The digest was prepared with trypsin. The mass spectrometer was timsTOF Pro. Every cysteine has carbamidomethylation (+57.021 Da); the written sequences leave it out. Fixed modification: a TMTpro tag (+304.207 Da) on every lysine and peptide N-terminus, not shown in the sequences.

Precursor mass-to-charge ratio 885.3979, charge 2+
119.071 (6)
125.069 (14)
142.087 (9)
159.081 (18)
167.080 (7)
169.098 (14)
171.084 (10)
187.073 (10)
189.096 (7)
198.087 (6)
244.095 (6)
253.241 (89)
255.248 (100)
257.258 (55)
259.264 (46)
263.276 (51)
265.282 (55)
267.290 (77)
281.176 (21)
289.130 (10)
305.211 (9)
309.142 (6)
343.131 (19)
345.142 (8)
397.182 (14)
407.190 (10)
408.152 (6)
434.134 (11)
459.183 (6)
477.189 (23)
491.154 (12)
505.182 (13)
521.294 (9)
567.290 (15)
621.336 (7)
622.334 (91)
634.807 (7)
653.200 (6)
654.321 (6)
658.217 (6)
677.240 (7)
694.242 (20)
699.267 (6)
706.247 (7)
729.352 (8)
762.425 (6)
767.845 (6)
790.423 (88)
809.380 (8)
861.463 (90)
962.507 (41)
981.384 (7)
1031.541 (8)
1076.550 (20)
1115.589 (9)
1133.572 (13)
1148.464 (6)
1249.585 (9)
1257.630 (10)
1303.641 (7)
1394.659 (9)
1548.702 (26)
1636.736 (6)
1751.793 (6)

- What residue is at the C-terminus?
  Asparagine [N].

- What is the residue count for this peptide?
  15 amino acid residues.

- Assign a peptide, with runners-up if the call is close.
  ESTPAATNGCTGDAN, probability 99%

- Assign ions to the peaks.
  477.189 y5 | 694.242 y7 | 1148.464 y12 | 521.294 b2 | 622.334 b3 | 790.423 b5 | 861.463 b6 | 962.507 b7 | 1076.550 b8 | 1133.572 b9 | 1394.659 b11 | 187.073 y2-NH3 | 459.183 y5-H2O | 1548.702 b13-H2O | 762.425 a5 | 345.142 internal TGDA | 434.134 internal CTGD | 305.211 intact tag

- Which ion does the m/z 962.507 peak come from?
  The peak at m/z 962.507 is assigned to b7, which represents the first 7 residues (ESTPAAT), charge 1+.